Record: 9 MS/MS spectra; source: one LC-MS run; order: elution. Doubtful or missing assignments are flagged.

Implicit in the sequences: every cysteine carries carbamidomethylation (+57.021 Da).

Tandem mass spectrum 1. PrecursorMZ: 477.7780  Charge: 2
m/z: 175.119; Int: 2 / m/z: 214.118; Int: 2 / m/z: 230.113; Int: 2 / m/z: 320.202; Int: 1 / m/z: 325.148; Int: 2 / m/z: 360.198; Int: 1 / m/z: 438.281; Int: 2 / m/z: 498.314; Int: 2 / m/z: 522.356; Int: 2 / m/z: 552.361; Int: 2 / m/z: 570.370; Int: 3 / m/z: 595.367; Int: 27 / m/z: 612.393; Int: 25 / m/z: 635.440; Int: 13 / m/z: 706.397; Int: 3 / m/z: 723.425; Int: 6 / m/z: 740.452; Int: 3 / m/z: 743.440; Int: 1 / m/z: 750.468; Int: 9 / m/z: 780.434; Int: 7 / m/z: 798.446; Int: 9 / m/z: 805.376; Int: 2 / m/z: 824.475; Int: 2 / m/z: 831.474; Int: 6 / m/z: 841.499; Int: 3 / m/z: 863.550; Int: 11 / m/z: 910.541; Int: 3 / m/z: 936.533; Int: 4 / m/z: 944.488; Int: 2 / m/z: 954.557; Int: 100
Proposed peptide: (ac)-ATQPALRR
Confidence: high, 95%
What each peak is: 175.119 (y1) | 612.393 (y5) | 740.452 (y6) | 841.499 (y7) | 780.434 (b7) | 498.314 (y4-NH3) | 595.367 (y5-NH3) | 723.425 (y6-NH3) | 824.475 (y7-NH3) | 325.148 (b3-H2O) | 438.281 (int. PALR)

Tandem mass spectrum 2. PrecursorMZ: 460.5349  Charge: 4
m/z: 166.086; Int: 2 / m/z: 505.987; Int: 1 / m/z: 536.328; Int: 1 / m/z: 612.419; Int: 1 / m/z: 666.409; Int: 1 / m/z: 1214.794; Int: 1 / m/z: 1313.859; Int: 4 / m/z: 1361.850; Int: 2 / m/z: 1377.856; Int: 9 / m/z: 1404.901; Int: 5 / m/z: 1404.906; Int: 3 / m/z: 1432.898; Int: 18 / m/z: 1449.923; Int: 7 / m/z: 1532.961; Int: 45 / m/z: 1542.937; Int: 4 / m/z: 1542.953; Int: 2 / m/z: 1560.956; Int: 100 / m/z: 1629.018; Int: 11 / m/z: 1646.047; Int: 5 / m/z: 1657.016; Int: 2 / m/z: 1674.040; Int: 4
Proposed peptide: unassigned

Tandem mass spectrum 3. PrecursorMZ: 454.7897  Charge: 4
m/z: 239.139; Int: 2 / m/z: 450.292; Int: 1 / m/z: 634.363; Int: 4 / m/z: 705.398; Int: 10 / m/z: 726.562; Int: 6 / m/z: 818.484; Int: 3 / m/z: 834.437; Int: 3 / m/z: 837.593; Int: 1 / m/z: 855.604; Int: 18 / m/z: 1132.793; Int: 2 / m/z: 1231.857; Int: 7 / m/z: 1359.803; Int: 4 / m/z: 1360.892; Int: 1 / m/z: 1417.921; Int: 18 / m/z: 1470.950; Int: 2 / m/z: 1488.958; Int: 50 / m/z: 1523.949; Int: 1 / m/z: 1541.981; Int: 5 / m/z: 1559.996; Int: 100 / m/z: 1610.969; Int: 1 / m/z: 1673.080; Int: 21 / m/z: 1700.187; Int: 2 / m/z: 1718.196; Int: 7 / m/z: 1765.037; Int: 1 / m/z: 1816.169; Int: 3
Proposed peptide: no peptide assigned

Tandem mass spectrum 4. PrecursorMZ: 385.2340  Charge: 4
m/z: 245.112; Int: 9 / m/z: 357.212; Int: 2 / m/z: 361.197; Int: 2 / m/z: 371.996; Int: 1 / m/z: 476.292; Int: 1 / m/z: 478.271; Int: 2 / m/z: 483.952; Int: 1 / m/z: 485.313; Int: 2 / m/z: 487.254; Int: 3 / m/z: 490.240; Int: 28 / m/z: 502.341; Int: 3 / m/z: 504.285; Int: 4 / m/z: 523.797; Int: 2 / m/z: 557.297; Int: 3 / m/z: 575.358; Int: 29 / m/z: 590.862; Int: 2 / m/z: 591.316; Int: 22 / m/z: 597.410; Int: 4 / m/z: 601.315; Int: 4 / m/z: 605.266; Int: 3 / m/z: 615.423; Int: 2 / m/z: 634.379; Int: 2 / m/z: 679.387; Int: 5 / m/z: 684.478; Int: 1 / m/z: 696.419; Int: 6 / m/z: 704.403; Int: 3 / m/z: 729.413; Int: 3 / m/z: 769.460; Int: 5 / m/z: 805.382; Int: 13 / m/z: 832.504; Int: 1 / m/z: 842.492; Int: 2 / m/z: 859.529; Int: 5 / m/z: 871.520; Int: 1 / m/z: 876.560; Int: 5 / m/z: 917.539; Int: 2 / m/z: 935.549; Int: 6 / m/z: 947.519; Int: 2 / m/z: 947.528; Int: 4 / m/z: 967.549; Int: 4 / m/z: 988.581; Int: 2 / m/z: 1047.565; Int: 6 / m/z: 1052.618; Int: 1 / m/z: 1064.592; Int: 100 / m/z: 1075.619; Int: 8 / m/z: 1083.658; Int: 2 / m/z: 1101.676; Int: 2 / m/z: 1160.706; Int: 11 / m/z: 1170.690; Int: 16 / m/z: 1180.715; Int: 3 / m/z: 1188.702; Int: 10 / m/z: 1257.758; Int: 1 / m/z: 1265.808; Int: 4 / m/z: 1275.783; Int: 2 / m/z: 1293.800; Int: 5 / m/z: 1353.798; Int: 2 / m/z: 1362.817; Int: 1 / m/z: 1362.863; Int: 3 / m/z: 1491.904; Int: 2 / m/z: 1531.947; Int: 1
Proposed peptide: unassigned

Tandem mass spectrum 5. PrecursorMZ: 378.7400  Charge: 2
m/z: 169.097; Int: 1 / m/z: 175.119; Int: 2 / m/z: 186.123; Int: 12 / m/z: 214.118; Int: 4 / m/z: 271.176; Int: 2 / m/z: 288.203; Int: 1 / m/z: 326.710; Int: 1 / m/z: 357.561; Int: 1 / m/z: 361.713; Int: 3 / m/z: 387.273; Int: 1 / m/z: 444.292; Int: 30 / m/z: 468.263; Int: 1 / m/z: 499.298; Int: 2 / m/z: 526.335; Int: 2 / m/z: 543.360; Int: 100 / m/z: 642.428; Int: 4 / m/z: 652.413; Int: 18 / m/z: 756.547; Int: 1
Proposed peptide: NVVGVLR
Confidence: very high, 98%
What each peak is: 175.119 (y1) | 288.203 (y2) | 387.273 (y3) | 444.292 (y4) | 543.360 (y5) | 642.428 (y6) | 214.118 (b2) | 271.176 (y2-NH3) | 526.335 (y5-NH3) | 186.123 (a2)

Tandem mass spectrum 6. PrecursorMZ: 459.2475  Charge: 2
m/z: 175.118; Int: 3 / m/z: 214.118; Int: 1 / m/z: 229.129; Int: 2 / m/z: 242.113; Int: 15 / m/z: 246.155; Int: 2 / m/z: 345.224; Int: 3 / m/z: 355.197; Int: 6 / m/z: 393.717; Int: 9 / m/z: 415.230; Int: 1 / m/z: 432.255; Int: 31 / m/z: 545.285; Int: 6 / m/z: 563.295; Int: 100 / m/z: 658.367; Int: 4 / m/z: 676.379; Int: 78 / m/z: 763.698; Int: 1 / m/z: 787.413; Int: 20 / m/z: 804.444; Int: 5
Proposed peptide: (ac)-AQLMSVAR
Confidence: very high, 99%
What each peak is: 175.118 (y1) | 246.155 (y2) | 345.224 (y3) | 432.255 (y4) | 563.295 (y5) | 676.379 (y6) | 804.444 (y7) | 242.113 (b2) | 355.197 (b3) | 229.129 (y2-NH3) | 415.230 (y4-NH3) | 545.285 (y5-H2O) | 658.367 (y6-H2O) | 787.413 (y7-NH3) | 393.717 (y7-H2O^2) | 214.118 (a2)

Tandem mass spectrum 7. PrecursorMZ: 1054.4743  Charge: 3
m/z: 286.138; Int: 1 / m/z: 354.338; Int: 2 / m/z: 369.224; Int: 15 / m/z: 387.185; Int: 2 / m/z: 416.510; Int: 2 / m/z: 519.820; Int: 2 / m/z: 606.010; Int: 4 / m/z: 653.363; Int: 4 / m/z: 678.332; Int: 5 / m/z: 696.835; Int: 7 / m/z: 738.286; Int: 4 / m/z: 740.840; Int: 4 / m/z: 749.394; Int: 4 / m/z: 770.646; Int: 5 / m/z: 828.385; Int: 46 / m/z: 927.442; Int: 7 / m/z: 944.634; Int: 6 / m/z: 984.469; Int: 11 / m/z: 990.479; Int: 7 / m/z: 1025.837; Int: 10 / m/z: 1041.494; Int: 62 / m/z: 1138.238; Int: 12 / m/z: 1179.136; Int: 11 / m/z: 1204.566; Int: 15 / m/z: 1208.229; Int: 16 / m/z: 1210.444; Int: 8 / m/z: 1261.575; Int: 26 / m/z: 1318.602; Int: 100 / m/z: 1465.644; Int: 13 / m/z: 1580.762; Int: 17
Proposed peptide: TTTTTTSTTGSGLENENFGGYGGVSENEPPR
Confidence: high, 90%
What each peak is: 369.224 (y3) | 828.385 (y7) | 927.442 (y8) | 984.469 (y9) | 1041.494 (y10) | 1204.566 (y11) | 1261.575 (y12) | 1318.602 (y13) | 1465.644 (y14) | 286.138 (b3-H2O) | 387.185 (b4-H2O)

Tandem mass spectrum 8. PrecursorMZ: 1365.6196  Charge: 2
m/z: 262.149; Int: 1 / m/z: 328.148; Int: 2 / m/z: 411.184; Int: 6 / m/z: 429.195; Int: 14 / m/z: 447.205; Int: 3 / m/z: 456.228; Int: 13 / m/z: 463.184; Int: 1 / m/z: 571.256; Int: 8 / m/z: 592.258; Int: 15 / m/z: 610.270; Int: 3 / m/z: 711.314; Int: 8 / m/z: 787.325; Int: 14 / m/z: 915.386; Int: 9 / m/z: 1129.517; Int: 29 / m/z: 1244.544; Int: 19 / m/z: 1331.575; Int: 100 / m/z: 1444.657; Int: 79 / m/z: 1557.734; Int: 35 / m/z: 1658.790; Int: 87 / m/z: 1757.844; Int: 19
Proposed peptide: (ac)-TTTTYTDM(ox)VTLLSDTLQTDDGHSR
Confidence: very high, 99%
What each peak is: 262.149 (y2) | 456.228 (y4) | 571.256 (y5) | 787.325 (y7) | 915.386 (y8) | 1129.517 (y10) | 1244.544 (y11) | 1331.575 (y12) | 1444.657 (y13) | 1557.734 (y14) | 1658.790 (y15) | 1757.844 (y16) | 447.205 (b4) | 610.270 (b5) | 711.314 (b6) | 328.148 (b3-H2O) | 429.195 (b4-H2O) | 592.258 (b5-H2O) | 463.184 (int. TDM(ox)V)

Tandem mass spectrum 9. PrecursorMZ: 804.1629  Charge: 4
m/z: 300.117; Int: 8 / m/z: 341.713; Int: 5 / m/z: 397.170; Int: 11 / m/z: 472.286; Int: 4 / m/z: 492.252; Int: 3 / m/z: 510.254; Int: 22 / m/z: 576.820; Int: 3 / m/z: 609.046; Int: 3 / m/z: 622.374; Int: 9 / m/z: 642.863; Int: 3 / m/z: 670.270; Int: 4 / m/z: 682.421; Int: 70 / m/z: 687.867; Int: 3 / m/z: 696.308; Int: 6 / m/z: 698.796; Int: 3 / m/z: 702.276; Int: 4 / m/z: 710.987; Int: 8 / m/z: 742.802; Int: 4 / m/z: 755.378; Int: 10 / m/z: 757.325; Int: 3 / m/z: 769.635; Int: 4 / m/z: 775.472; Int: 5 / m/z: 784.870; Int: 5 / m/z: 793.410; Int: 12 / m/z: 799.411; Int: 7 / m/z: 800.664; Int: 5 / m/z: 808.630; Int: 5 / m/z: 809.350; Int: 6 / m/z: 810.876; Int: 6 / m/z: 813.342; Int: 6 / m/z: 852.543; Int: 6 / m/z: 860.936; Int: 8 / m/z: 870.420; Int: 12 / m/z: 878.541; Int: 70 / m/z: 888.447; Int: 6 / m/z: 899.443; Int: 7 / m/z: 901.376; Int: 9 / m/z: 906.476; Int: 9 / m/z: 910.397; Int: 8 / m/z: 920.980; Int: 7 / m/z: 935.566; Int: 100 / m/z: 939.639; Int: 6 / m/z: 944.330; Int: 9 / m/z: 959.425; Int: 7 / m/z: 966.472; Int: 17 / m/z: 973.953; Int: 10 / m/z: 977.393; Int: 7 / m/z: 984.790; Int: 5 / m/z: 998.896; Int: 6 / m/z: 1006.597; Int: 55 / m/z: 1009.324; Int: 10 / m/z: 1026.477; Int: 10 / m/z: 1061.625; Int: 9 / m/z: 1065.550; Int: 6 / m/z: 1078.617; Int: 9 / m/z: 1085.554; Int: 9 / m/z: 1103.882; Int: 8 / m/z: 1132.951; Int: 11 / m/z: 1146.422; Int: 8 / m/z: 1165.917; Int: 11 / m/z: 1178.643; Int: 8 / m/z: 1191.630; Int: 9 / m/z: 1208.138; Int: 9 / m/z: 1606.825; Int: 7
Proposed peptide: (ac)-ADAPLLGLQGGDDVLDEASADAAAGPVPITVPR
Confidence: high, 90%
What each peak is: 472.286 (y4) | 682.421 (y6) | 341.713 (y6^2) | 878.541 (y8) | 935.566 (y9) | 1006.597 (y10) | 300.117 (b3) | 397.170 (b4) | 510.254 (b5)

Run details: Organism of origin: Physcomitrium patens. For digestion, trypsin was used. The experiment used LTQ Orbitrap Velos as its mass spectrometer.